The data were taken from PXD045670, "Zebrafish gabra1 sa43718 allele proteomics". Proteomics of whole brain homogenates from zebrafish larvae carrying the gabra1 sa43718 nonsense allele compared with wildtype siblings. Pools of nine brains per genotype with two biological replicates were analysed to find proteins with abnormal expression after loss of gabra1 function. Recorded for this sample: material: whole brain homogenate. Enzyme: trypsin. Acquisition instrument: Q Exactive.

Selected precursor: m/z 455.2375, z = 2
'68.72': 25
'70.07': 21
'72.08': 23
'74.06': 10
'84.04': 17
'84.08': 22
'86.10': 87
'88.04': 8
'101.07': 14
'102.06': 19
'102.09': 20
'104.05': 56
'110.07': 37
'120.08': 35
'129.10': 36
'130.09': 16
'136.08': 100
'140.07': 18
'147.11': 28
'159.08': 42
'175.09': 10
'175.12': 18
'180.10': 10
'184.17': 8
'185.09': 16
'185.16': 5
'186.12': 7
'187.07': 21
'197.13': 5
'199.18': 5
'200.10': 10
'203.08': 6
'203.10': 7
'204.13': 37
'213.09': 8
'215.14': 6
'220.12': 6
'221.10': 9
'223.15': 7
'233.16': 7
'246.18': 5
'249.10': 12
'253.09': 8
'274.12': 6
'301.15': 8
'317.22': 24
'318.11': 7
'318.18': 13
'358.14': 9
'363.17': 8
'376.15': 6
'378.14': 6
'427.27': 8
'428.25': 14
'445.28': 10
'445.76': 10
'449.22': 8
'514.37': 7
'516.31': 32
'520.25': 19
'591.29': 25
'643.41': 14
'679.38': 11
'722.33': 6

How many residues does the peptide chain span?
8 residues in total.

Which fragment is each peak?
147.11	y1 +K
204.13	y2 +G
317.22	y3 +L
445.28	y4 +Q
516.31	y5 +A
679.38	y6 +Y
129.10	y1-H2O
130.09	y1-NH3
186.12	y2-H2O
427.27	y4-H2O
428.25	y4-NH3
213.09	b2-H2O
376.15	b3-H2O
102.06	a1
203.10	a2
363.17	int(YAQ)
74.06	immonium T
84.04	immonium E-H2O
84.08	immonium K-NH3
86.10	immonium L/I
101.07	immonium Q
136.08	immonium Y

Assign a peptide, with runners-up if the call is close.
ETYAQLGK - firm, 99%
Looks chimeric with: DAMAAMNGK (2+, m/z 454.70): b2 187.07, b3 318.11, y3 318.18, y4 449.22, y5 520.25, y6 591.29, y7 722.33